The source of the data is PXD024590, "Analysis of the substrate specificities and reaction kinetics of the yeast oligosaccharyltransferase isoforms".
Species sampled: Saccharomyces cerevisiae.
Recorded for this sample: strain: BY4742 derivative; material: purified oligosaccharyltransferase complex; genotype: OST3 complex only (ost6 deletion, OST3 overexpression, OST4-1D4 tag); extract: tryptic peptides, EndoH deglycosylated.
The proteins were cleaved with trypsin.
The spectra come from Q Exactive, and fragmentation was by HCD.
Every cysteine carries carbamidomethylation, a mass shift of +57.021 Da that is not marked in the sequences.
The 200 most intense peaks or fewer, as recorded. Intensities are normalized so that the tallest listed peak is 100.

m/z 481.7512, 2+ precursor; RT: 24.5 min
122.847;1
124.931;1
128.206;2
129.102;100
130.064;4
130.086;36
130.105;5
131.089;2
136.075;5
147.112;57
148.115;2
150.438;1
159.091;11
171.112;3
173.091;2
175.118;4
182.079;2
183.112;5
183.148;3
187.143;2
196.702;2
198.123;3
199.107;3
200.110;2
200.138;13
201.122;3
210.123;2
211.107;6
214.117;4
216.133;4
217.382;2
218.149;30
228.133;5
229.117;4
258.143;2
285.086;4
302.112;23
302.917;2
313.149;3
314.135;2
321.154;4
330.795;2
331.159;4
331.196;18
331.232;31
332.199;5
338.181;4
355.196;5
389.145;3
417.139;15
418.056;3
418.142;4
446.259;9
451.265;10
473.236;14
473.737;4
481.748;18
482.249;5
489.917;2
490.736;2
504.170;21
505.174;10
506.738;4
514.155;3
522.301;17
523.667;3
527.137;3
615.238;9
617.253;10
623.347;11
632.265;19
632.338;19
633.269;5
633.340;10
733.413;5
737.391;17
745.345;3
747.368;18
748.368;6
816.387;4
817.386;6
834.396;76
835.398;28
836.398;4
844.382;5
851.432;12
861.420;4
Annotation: y1-H2O = 129.102 | y1-NH3 = 130.086 | y1-H2O isotope = 130.105 | y1-NH3 isotope = 131.089 | y1 = 147.112 | y1 isotope = 148.115 | Imm-W = 159.091 | b2-H2O = 198.123 | b2-NH3 = 199.107 | y2-H2O = 200.138 | y2-NH3 = 201.122 | b2 = 216.133 | y2 = 218.149 | int. DL = 229.117 | int. DW = 302.112 | b3-H2O = 313.149 | b3-NH3 = 314.135 | b3 = 331.159 | y3 = 331.232 | int. SDW = 389.145 | int. DWD = 417.139 | int. DWD isotope = 418.142 | y4 = 446.259 | precursor-NH3++ = 473.236 | precursor-NH3++ isotope = 473.737 | precursor++ = 481.748 | precursor++ isotope = 482.249 | int. SDWD = 504.170 | int. SDWD isotope = 505.174 | b5-NH3 = 615.238 | b5 = 632.265 | y5 = 632.338 | b5 isotope = 633.269 | y5 isotope = 633.340 | b6 = 745.345 | y6 = 747.368 | y6 isotope = 748.368 | b7 = 816.387 | y7 = 834.396 | y7 isotope = 835.398 | y7 2nd isotope = 836.398
Potential peptides:
1. KSDWDLAK 99%
Modified residues: none
Elemental formula: C43H67N11O14
Matched intensity: 74%
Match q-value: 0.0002
Observed mass: 961.488 Da
Order taken from the database: none